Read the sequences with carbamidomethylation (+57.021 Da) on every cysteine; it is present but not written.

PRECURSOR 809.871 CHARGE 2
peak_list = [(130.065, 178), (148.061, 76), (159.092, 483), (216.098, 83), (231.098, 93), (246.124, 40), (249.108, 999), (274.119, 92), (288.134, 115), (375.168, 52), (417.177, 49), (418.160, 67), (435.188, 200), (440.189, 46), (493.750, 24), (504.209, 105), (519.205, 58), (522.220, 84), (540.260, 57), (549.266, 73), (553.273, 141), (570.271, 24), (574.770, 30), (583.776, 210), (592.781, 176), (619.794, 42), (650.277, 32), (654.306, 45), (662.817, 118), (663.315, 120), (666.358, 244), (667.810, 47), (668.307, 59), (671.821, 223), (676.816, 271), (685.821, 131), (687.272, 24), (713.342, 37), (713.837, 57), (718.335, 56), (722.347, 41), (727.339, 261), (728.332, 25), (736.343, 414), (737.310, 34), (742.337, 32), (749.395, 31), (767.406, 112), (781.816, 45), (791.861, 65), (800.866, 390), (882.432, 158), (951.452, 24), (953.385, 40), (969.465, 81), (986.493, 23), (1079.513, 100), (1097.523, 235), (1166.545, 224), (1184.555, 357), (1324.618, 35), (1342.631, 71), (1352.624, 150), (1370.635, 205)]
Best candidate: SQSHLLTDSQSWTE (99%)
Mods: none; Formula: C68H103N19O27; Theoretical neutral mass: 1617.7271 Da; Share of listed intensity explained: 83%; Residues whose order the peaks leave open: S1-Q2, S3-H4
Peak annotations: {"249.11": "y2", "159.09": "immonium W", "736.34": "b13²⁺", "800.87": "p-H2O²⁺", "1184.56": "b11", "676.82": "b12-H2O²⁺", "727.34": "b13-H2O²⁺", "666.36": "b6", "1097.52": "b10", "1166.55": "b11-H2O", "583.78": "b11-H2O²⁺", "1370.64": "b12", "435.19": "y3", "592.78": "b11²⁺", "882.43": "b8", "1352.62": "b12-H2O", "553.27": "b5", "685.82": "b12²⁺", "288.13": "internal WT", "767.41": "b7", "504.21": "y4-H2O", "1079.51": "b10-H2O", "231.10": "y2-H2O", "274.12": "internal SW", "522.22": "y4", "216.10": "b2", "969.47": "b9", "148.06": "y1", "549.27": "b10²⁺", "1342.63": "a12", "418.16": "internal DSQS", "540.26": "b10-H2O²⁺", "375.17": "internal SWT", "417.18": "y3-H2O", "440.19": "b4", "246.12": "internal SW-CO", "953.39": "y8", "737.31": "y6", "650.28": "y5", "749.40": "b7-H2O", "951.45": "b9-H2O"}

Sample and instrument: Conditions of this sample: run type: standard. Fragmentation: HCD. No biological sample was used; the peptides were synthesised.